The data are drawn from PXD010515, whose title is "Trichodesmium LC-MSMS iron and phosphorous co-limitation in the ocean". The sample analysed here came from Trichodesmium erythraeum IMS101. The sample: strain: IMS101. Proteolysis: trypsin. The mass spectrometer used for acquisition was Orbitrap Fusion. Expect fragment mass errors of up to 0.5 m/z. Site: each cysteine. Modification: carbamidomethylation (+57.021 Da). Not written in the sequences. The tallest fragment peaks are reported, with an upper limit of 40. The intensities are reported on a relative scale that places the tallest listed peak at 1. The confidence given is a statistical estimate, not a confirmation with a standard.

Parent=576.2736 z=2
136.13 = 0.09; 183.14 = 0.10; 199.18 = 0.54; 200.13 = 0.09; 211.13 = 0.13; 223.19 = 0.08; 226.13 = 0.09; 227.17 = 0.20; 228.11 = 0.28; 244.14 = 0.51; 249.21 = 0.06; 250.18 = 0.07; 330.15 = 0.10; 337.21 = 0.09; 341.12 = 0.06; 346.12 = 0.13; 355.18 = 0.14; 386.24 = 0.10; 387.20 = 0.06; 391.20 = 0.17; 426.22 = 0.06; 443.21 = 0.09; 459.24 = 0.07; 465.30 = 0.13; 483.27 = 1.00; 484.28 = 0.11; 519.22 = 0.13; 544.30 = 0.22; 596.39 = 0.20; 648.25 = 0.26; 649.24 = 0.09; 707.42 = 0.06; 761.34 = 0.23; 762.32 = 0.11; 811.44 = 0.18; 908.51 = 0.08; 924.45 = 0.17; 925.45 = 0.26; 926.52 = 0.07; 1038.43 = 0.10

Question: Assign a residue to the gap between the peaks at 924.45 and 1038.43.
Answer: The separation is 113.98, consistent with asparagine (N) at residue mass 114.04.

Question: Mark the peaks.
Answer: 244.14 = y2 | 228.11 = b2 | 648.25 = y5 | 761.34 = y6 | 227.17 = y2-NH3 | 924.45 = y7 | 391.20 = b3 | 519.22 = y4 | 211.13 = b2-NH3 | 762.32 = y6 13C | 1038.43 = y8 | 226.13 = y2-H2O | 136.13 = imm(Y) | 649.24 = y5 13C | 908.51 = b7 | 341.12 = y3-H2O

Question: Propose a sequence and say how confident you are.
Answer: LNYIECDPK
Confidence: 0.99
Alternatives: none close

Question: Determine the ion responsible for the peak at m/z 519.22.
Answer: m/z 519.22: y4, the last 4 residues (CDPK), charge 1+.

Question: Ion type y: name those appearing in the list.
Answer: y2, y4, y5, y6, y7 and y8.